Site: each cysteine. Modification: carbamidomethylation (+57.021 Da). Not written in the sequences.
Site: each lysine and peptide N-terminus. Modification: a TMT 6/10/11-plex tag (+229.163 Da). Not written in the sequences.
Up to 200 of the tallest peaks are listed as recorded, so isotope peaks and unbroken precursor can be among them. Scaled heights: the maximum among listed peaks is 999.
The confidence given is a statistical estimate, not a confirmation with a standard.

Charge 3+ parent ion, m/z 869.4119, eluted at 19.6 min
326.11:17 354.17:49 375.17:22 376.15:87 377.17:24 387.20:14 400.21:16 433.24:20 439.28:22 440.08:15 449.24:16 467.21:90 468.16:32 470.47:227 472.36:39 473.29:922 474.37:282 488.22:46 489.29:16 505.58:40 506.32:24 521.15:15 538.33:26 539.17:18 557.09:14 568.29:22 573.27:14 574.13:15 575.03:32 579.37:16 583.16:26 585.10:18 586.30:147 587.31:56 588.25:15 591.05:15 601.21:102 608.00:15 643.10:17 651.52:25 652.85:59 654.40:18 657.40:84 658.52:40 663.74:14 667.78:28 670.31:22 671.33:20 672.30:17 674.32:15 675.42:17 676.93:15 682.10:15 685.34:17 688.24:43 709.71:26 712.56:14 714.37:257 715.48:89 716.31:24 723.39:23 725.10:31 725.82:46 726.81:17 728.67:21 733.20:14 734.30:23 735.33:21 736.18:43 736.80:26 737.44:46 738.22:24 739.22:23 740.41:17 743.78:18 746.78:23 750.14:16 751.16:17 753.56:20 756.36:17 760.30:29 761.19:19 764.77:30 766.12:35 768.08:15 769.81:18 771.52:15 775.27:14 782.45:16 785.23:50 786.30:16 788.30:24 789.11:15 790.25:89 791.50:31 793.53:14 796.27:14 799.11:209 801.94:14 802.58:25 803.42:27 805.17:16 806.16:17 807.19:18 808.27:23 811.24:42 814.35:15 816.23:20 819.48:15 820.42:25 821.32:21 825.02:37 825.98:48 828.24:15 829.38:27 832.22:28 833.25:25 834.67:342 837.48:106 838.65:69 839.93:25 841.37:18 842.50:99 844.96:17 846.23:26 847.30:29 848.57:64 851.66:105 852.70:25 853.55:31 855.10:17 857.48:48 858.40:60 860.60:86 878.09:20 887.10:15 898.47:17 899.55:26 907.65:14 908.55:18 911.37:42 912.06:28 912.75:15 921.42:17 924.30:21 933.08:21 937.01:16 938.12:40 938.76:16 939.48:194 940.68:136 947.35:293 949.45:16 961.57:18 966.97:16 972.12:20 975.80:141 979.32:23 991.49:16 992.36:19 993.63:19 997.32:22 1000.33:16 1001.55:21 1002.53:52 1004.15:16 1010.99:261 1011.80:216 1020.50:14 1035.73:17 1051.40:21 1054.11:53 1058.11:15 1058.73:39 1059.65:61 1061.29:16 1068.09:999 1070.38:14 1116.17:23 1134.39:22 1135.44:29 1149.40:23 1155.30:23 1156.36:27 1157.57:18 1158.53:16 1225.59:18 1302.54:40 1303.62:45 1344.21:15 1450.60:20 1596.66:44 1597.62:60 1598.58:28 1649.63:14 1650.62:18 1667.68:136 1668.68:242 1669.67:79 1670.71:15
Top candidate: DNDSESDYM[Oxidation]FM[Oxidation]APGAGAIPK
Confidence: 0.99
Mods: oxidation on M9 and oxidation on M11 | Chemical formula: C106[13C]8H174N24[15N]2O39S2 | Theoretical neutral mass: 2605.2082 Da | Matched intensity: 40% | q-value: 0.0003 | Protein match: Insulin receptor substrate 4 (IRS4, O14654)
Fragment matches: y1 376.15; y1 M+1 377.17; y8(2+) 470.47; y2 473.29; y2 M+1 474.37; y3-H2O 568.29; y3 586.30; y3 M+1 587.31; y11(2+) 652.85; y4 657.40; y4 M+1 658.52; y5 714.37; y5 M+1 715.48; b5 790.25; b11(2+) or y13-H2O(2+) 799.11; b12(2+) 834.67; y7 842.50; y8 939.48; b15(2+) 947.35; b16(2+) 975.80; b17(2+) 1010.99; b8 1155.30; b9 1302.54; b12 1667.68

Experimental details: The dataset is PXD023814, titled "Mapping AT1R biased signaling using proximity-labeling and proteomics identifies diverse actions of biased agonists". Material from Homo sapiens was analysed. Sample details: material: cells (streptavidin-enriched proximity-labeled proteins); genotype: doxycycline-inducible AT1R-APEX overexpression; extract: biotin-streptavidin enrichment; method: TMT multiplexed labeling, Orbitrap. The protein sample was treated with trypsin for digestion. The spectra were recorded with CID fragmentation. Fragment tolerance: 0.5 m/z.